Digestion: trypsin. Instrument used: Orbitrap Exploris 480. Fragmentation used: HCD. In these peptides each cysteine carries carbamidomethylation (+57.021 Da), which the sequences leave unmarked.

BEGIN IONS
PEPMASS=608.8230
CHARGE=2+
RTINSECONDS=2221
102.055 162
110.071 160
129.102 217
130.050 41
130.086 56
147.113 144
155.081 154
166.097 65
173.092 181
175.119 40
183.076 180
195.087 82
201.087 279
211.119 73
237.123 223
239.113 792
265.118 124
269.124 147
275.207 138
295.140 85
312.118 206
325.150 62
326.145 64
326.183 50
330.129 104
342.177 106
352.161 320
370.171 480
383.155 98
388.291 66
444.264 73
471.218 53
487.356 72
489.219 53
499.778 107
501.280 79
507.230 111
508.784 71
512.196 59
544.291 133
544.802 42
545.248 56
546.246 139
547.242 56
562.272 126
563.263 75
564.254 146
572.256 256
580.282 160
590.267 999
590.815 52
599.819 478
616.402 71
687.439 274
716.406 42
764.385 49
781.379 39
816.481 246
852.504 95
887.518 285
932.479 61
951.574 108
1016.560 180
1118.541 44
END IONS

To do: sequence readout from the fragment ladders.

The 2+ precursor ion, m/z 608.8230, has neutral mass 1215.631 Da.

The y series is read from the C-terminus and starts from water plus a proton (19.018):
y1 147.113: +128.095 = K
y2 275.207: +128.094 = K
y3 388.291: +113.084 = L/I
y4 487.356: +99.065 = V
y5 616.402: +129.046 = E
y6 687.439: +71.037 = A
y7 816.481: +129.042 = E
y8 887.518: +71.037 = A
y9 1016.560: +129.042 = E
From the last y ion up to MH+: 200.08 = maybe A + E; order not shown

Take a proton (1.007) as the start and read the b series from the N-terminus:
b2 201.087: +200.080 = maybe A + E; order not shown
b3 330.129: +129.042 = E

So far the sequence reads [gap 200.080]EAEAEVLKK, with masses in place of the unread parts. I and L are not distinguished.

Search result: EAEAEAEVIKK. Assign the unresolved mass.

Gap 200.080 -> EA (200.080)
Its calculated mass is 1215.635 Da, and the precursor gives 1215.631.

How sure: 99%
Peak labels:
147.113  y1
275.207  y2
388.291  y3
487.356  y4
616.402  y5
687.439  y6
816.481  y7
887.518  y8
444.264  y8^2
1016.560  y9
508.784  y9^2
201.087  b2
330.129  b3
129.102  y1-H2O
130.086  y1-NH3
499.778  y9-H2O^2
183.076  b2-H2O
312.118  b3-H2O
383.155  b4-H2O
512.196  b5-H2O
102.055  a1
173.092  a2
599.819  parent-H2O^2